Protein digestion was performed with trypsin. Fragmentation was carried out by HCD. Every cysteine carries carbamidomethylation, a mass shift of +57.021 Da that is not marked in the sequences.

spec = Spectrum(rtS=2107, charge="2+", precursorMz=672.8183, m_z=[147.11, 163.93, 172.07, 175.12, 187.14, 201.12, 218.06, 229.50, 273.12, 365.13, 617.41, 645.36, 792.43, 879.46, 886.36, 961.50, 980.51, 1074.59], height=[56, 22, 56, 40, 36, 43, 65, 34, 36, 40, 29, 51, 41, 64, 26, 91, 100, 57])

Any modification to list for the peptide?
No reportable modification.

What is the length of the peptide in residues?
11 residues long.

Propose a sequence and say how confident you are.
CGFTSFEELVR (prob. 99%)

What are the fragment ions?
y1 175.12
b2 218.06
b3 365.13
y5 645.36
y6 792.43
y7 879.46
y8 980.51

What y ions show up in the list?
y1, y5, y6, y7 and y8.

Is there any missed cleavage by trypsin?
None.

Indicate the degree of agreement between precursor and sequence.
The m/z should be 672.8163 in theory, so the error is +3.0 ppm.